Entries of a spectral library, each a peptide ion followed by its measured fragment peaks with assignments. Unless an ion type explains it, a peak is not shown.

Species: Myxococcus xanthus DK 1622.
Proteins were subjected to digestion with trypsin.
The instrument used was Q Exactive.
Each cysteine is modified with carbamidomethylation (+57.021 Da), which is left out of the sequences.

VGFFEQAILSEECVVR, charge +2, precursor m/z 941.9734
157.0974;4 b2
175.1190;28 y1
201.1234;5 internal-LS
205.0973;5 internal-GF
240.0968;5 internal-EQ-H2O
249.1225;5 internal-FE-CO
258.1082;8 internal-EQ
267.1490;8 internal-FF-CO
274.1873;8 y2
277.1182;23 internal-FE
295.1457;6 internal-FF
304.1649;36 b3
311.1358;5 internal-EQA-H2O
313.1873;5 internal-QAI
329.1465;5 internal-EQA
405.1743;13 internal-FEQ
423.2411;11 a4
424.1863;4 internal-FFE
451.2360;4 b4
476.2126;8 internal-FEQA
481.2085;10 internal-GFFE
533.2876;11 y4
562.2672;4 b5-H2O
580.2744;6 b5
662.3282;16 y5
708.3339;5 b6
762.3522;4 b7-NH3
779.3694;13 b7
791.3712;18 y6
878.4029;81 y7
892.4574;7 b8
991.4874;100 y8
1005.5339;5 b9
1104.5710;65 y9
1175.6078;59 y10
1285.6592;4 y11-H2O
1286.6427;10 y11-NH3
1303.6655;40 y11
1432.7104;28 y12
1579.7782;7 y13
Estimated confidence: near certain

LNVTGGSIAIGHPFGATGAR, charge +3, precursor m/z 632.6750
173.1285;5 internal-VT-CO
175.1189;7 y1
183.1130;20 internal-VT-H2O
186.1237;12 internal-NV-CO
195.0876;5 internal-GH
200.1394;11 a2
201.1237;8 internal-VT
211.1078;21 b2-NH3
214.1190;6 internal-NV
228.1344;100 b2
297.1564;5 internal-NVT-H2O
303.1297;6 internal-TGGS
315.1663;6 internal-NVT
327.2045;10 b3
411.2255;5 b4-NH3
457.2340;5 y9 2+
532.2829;6 y6
542.2894;7 b6
577.8075;11 y12 2+
634.3479;5 y13 2+
679.3496;6 y7
706.3759;6 y15 2+
734.8862;21 y16 2+
776.4045;84 y8
785.4104;29 y17 2+
834.9430;10 y18 2+
913.4652;14 y9
970.4845;52 y10
1083.5681;19 y11
1154.6058;21 y12
Estimated confidence: near certain